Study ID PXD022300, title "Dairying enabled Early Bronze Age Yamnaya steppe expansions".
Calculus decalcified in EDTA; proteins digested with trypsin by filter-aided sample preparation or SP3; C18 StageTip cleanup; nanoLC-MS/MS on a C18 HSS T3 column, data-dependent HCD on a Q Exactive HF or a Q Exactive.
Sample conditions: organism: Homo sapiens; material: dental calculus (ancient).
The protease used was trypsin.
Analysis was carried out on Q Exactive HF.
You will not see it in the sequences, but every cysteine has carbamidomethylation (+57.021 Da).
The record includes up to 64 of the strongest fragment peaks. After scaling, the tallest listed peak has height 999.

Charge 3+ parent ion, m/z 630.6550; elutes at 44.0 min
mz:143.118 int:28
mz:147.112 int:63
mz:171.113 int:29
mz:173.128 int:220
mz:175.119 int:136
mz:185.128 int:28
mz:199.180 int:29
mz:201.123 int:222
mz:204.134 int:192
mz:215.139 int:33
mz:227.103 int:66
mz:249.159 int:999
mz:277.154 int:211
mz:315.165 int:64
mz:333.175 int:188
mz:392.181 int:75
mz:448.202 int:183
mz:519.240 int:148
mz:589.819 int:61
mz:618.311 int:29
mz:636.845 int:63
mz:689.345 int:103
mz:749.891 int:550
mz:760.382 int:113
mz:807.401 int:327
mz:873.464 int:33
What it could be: {"YLDPEAEAKIAAVAN[+0.9840]Q[+0.9840]GK": "99%"}
Modified residues: deamidation on N15 and deamidation on Q16; Monoisotopic mass: 1888.9418 Da; Matched intensity: 83%; Order not shown by the fragments: Y1-L2, P4-E5, A6-K9
Assigned peaks: 147.112 y1+, 204.134 y2+, 333.175 y3+, 448.202 y4+, 519.240 y5+, 618.311 y6+, 689.345 y7+, 760.382 y8+, 873.464 y9+, 636.845 y13++, 749.891 y15++, 807.401 y16++, 277.154 b2+, 392.181 b3+, 315.165 y3-H2O+, 249.159 a2+, 143.118 int. AV-CO, 171.113 int. AV, 185.128 int. IA, 227.103 int. PE